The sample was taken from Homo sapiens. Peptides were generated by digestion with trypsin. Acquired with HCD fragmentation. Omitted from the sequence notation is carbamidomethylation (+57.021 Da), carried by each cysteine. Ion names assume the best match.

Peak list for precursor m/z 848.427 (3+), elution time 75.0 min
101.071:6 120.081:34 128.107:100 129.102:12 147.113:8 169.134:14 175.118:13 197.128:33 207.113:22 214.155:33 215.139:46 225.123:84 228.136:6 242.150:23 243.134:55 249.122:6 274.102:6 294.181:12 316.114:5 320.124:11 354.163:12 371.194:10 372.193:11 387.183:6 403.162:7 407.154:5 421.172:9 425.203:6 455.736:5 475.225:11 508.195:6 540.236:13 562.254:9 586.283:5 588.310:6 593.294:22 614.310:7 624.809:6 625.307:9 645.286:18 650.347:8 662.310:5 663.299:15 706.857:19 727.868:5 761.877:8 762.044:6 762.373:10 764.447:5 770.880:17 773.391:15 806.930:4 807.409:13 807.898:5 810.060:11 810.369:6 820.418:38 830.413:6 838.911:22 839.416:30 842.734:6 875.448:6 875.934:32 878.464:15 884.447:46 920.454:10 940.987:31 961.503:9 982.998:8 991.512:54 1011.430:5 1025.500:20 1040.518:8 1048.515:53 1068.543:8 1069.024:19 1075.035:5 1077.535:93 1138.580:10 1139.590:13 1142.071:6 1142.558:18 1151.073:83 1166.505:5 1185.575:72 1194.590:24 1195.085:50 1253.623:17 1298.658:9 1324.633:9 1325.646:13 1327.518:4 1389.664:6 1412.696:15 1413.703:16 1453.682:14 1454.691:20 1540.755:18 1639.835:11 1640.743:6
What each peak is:
101.07: Imm-Q
120.08: Imm-F
128.11: a1
175.12: y1
214.16: int(LQ-CO)
215.14: a2
225.12: b2-H2O
228.14: int(QV)
242.15: int(LQ)
243.13: b2
274.10: int(GDT)
320.12: int(FGD)
372.19: b3-H2O
407.15: int(SFGD)
421.17: int(FGDT)
475.23: y5
562.25: b5
588.31: y6
593.29: y12 2+
645.29: b6-H2O
663.30: b6
706.86: y14 2+
761.88: y15-H2O 2+
762.37: y15-NH3 2+
770.88: y15 2+
773.39: y8
820.42: y16 2+
875.45: y17-H2O 2+
875.93: y17-NH3 2+
884.45: y17 2+
920.45: y9
940.99: y18 2+
983.00: y19-NH3 2+
1040.52: y20-NH3 2+
1048.52: y11
1068.54: y21-H2O 2+
1069.02: y21-NH3 2+
1077.54: y21 2+
1142.07: y22-H2O 2+
1142.56: y22-NH3 2+
1151.07: y22 2+
1185.58: y12
1194.59: y23 2+
1195.09: y23 2+ M+1
1298.66: y13
1412.70: y14
1413.70: y14 M+1
1540.76: y15
1639.84: y16
ID: (+42.01)-LSFGDTLQVQNIHGAFNALGGADR (prob. 99%)
Mods: acetylation on the N-terminus; Molecular formula: C111H171N33O36; Calculated mass: 2542.2564 Da; Bonds covered: 17 of 23; Organism: Homo sapiens; Neutral mass: 2542.259 Da